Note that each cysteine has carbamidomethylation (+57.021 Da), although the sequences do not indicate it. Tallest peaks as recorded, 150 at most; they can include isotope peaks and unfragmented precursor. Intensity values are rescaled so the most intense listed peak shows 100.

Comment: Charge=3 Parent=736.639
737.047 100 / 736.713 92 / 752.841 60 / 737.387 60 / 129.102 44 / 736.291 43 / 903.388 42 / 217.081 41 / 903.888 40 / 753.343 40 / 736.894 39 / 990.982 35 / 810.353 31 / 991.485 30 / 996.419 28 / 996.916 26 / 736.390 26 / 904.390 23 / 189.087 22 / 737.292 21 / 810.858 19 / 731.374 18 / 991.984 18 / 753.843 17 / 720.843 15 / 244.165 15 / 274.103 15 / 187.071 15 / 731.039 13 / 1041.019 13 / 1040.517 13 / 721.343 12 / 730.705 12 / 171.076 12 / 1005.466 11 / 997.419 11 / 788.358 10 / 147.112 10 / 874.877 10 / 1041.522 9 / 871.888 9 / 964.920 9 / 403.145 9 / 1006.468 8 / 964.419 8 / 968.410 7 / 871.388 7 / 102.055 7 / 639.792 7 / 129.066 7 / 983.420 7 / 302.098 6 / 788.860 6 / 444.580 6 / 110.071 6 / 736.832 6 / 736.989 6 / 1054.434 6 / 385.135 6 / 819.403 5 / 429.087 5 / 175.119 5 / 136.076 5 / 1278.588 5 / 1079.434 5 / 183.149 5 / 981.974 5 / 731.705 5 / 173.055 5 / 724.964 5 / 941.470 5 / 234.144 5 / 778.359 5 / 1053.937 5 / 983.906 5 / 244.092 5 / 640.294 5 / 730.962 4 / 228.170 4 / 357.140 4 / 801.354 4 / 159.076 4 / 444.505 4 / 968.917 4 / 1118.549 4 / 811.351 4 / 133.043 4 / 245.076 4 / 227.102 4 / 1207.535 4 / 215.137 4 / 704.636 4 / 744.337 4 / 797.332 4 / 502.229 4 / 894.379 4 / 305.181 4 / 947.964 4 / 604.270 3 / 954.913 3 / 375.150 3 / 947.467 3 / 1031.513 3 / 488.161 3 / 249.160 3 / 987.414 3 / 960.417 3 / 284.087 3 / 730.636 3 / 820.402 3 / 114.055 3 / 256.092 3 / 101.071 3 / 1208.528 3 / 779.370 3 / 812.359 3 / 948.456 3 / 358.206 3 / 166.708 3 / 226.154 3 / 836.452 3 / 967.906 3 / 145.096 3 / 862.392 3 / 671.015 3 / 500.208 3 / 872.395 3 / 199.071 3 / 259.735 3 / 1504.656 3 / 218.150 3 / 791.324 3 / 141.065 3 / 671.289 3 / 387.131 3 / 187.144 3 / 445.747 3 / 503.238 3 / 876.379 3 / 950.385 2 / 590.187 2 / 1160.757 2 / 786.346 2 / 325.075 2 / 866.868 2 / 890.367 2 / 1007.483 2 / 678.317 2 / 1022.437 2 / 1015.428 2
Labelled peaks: 102.055 -> immonium E, 129.102 -> y(1)-H2O, 133.043 -> immonium C(cam), 147.112 -> y(1), 159.076 -> GE-CO internal, 173.055 -> DG internal, 187.071 -> GE internal, 189.087 -> a(2), 199.071 -> b(2)-H2O, 217.081 -> b(2), 226.154 -> y(2)-H2O, 227.102 -> PE internal, 244.092 -> EN internal, 244.165 -> y(2), 245.076 -> ED internal, 256.092 -> b(3)-H2O, 274.103 -> b(3), 284.087 -> DGE-H2O internal, 302.098 -> DGE internal, 358.206 -> y(3), 375.150 -> a(4), 385.135 -> b(4)-H2O, 387.131 -> PEC internal, 403.145 -> b(4), 639.792 -> y(11)(2+), 640.294 -> y(11)(2+) iso1, 720.843 -> y(13)-CH4SO(2+), 721.343 -> y(13)-CH4SO(2+) iso1, 730.636 -> parent-H2O(3+), 752.841 -> y(13)(2+), 753.343 -> y(13)(2+) iso1, 753.843 -> y(13)(2+) iso2, 778.359 -> y(14)-CH4SO(2+), 801.354 -> y(14)-H2O(2+), 810.353 -> y(14)(2+), 810.858 -> y(14)(2+) iso1, 819.403 -> y(7), 820.402 -> y(7) iso1, 871.388 -> y(16)-CH4SO(2+), 871.888 -> y(16)-CH4SO(2+) iso1, 872.395 -> y(16)-CH4SO(2+) iso2, 874.877 -> y(15)(2+), 894.379 -> y(16)-H2O(2+), 903.388 -> y(16)(2+), 903.888 -> y(16)(2+) iso1, 904.390 -> y(16)(2+) iso2, 941.470 -> y(9)-CH4SO, 964.419 -> y(18)-CH4SO(2+), 964.920 -> y(18)-CH4SO(2+) iso1, 967.906 -> y(17)(2+), 987.414 -> y(18)-H2O(2+), 996.419 -> y(18)(2+), 996.916 -> y(18)(2+) iso1, 997.419 -> y(18)(2+) iso2, 1005.466 -> y(9), 1006.468 -> y(9) iso1, 1053.937 -> y(19)(2+), 1054.434 -> y(19)(2+) iso1, 1118.549 -> y(10), 1278.588 -> y(11)
Top candidate: TDGEGEDPECLGEGKM(ox)ENPK (prob. 0.99)
Molecular formula: C87H138N24O39S2 | Theoretical neutral mass: 2206.8994 Da | Explained intensity: 47% | Taxon: Homo sapiens | Observed mass: 2206.895 Da

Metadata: This one is from Homo sapiens. Protease: trypsin. Fragmented using HCD.